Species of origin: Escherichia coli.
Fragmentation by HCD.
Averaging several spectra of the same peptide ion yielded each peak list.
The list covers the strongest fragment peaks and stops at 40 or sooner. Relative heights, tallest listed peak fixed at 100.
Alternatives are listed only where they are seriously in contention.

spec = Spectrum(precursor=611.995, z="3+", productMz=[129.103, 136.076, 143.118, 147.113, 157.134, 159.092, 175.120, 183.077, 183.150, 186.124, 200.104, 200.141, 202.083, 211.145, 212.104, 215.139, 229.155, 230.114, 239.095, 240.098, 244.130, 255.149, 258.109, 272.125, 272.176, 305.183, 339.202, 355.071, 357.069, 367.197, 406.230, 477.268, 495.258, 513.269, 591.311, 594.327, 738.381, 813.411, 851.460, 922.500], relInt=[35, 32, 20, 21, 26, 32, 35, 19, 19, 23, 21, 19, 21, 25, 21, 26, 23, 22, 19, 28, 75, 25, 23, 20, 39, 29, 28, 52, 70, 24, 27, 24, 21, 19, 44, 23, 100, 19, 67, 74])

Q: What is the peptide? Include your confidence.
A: EAAIQVSNVAIFNATTGK (0.99)

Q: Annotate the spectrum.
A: y1 = 147.113 | y3 = 305.183 | y4 = 406.230 | y5 = 477.268 | y6 = 591.311 | y7 = 738.381 | y8 = 851.460 | y9 = 922.500 | b3 = 272.125 | b5 = 513.269 | b8 = 813.411 | y1-H2O = 129.103 | y2-H2O = 186.124 | b2-H2O = 183.077 | b4-H2O = 367.197 | b5-H2O = 495.258 | b6-H2O = 594.327 | a3 = 244.130 | internal SN = 202.083

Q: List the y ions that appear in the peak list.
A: y1, y3, y4, y5, y6, y7, y8 and y9.

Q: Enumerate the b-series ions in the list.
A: b3, b5 and b8.